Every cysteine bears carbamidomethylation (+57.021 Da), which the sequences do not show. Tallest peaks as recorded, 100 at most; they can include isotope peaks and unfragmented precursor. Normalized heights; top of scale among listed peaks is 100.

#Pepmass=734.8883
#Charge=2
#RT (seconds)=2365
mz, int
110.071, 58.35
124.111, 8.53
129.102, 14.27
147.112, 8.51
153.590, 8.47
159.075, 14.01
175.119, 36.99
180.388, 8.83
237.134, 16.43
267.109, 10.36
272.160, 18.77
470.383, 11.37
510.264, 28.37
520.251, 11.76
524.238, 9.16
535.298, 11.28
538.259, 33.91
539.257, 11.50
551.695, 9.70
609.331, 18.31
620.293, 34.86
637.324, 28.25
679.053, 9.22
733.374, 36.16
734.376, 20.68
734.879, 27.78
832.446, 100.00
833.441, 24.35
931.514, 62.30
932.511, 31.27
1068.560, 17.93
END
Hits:
1) TGLEHVVLGSTAER (99%)
Modifications: none | Chemical formula: C62H105N19O22 | Precursor mass error: -4.2 ppm | Bond coverage: 7 of 13 | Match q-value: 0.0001 | Taxon: Nitrospira moscoviensis | Precursor neutral mass: 1467.762 Da | Order taken from the database: T1-G2, V7-L8, G9-E13
Peak identities: 832.446 -> y8; 931.514 -> y9; 110.071 -> imm. H; 175.119 -> y1; 620.293 -> y6; 538.259 -> b5; 932.511 -> y9 isotope; 510.264 -> a5; 637.324 -> b6; 272.160 -> b3; 609.331 -> a6; 1068.560 -> y10; 237.134 -> int(HV); 159.075 -> b2; 520.251 -> b5-18; 539.257 -> b5 isotope; 267.109 -> int(EH)

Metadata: Source species: Nitrospira moscoviensis. Sample conditions: run type: fraction series; strain: M-1; genome: NZ_CP011801.1; material: cells; medium: NOB mineral salts medium with nitrite; setting: membrane bioreactor, steady state; extract: soluble protein fraction, high pH reversed-phase fractionated; fraction: high pH fraction 4. The proteins had been digested by trypsin. Instrument of acquisition: Q Exactive.